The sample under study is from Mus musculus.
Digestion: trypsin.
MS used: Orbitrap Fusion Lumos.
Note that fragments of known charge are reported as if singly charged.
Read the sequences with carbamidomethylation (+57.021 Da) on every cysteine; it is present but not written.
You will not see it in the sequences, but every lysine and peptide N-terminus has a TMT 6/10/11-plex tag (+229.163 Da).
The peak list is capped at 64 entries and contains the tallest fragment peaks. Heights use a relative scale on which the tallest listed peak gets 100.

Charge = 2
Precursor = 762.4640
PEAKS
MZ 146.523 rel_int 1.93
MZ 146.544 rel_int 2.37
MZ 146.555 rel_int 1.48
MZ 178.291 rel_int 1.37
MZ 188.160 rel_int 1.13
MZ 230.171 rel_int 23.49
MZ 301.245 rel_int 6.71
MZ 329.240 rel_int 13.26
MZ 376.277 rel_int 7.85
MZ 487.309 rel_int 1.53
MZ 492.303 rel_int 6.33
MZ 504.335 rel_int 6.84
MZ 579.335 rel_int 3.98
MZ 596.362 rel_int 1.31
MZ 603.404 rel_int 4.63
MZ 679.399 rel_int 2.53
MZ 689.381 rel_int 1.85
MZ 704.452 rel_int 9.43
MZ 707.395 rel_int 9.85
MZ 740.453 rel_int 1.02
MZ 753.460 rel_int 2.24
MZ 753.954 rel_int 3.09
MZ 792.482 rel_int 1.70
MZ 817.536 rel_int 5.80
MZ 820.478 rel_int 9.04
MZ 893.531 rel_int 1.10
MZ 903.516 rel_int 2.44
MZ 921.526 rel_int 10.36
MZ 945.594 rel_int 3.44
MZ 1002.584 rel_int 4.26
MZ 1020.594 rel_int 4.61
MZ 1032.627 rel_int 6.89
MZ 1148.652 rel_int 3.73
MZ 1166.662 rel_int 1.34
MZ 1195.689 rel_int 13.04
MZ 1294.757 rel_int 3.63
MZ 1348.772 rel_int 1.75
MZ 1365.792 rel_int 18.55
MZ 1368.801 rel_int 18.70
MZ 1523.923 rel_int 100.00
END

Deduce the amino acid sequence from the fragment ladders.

The precursor, m/z 762.4640 with charge state 2+, has neutral mass 1522.913 Da.

The y-ion series, read from the C-terminus, with a start of 19.018 (water plus a proton):
y1 376.277: +357.259 = K(+229.16)
y2 504.335: +128.058 = Q
y3 603.404: +99.069 = V
y4 704.452: +101.048 = T
y5 817.536: +113.084 = L/I
y6 945.594: +128.058 = Q
y7 1032.627: +87.033 = S
y8 1195.689: +163.062 = Y
From the final y ion to the whole peptide (MH+): 328.23 = V with the terminal +229.16

From the N-terminus, the b series, with one proton (1.007) as its origin:
b1 329.240: +328.233 = V with the terminal +229.16
b2 492.303: +163.063 = Y
b3 579.335: +87.032 = S
b4 707.395: +128.060 = Q
b5 820.478: +113.083 = L/I
b6 921.526: +101.048 = T
b7 1020.594: +99.068 = V
b8 1148.652: +128.058 = Q
Whole peptide (MH+, less water) minus the last b ion: 357.26 = K(+229.16)

We match the spectrum to VYSQLTVQK, calculated mass 1522.912 Da. These steps cannot tell L from I.

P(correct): 99%
What each peak is:
p: 1523.923
tag ion: 230.171
b1: 329.240
y8: 1195.689
b6: 921.526
b4: 707.395
y4: 704.452
b5: 820.478
y1: 376.277
y7: 1032.627
y2: 504.335
a1: 301.245
b2: 492.303
y5: 817.536
y3: 603.404
b7: 1020.594
b7-H2O: 1002.584
b3: 579.335
b8: 1148.652
y6: 945.594
p-NH3++: 753.954
a4: 679.399
b6-H2O: 903.516
p-H2O++: 753.460
b4-H2O: 689.381
a5: 792.482
y2-NH3: 487.309
a6: 893.531